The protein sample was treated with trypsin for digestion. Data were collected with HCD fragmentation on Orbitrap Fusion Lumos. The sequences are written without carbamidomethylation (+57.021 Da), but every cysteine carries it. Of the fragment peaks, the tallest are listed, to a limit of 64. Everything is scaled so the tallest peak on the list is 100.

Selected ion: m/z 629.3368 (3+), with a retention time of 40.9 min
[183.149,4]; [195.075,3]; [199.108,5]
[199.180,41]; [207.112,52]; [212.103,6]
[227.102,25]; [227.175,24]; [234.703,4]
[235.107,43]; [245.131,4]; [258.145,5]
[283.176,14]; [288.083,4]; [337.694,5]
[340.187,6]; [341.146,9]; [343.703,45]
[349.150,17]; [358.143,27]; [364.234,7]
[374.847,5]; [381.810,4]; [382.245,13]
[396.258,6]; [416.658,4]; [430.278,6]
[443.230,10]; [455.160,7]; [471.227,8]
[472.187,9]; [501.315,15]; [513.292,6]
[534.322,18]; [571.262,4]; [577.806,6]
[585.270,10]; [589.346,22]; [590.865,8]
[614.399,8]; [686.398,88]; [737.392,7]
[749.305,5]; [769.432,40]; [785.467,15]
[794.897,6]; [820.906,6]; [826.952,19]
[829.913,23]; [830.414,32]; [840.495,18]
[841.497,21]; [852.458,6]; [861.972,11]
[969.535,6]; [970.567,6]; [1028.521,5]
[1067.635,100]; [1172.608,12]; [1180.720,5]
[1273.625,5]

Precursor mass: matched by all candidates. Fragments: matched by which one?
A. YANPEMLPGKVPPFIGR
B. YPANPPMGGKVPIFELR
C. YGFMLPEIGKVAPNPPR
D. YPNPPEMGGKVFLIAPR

A, sequence YANPEMLPGKVPPFIGR. b and y ions matched to peaks: 12 for A, 2 for B, 2 for C and 1 for D.

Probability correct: 99%
Interpreted peaks: internal PE-CO at 199.108 | a2 at 207.112 | internal NP at 212.103 | internal PE at 227.102 | b2 at 235.107 | internal ML at 245.131 | internal PGK at 283.176 | internal NPE at 341.146 | y6++ at 343.703 | b3 at 349.150 | internal PEM at 358.143 | internal PGKV at 382.245 | internal LPGK at 396.258 | internal PEML at 471.227 | internal NPEM at 472.187 | y14+++ at 513.292 | y10++ at 534.322 | y5 at 589.346 | y11++ at 590.865 | y6 at 686.398 | y14++ at 769.432 | y7 at 785.467 | y16++ at 861.972 | y10 at 1067.635 | y11 at 1180.720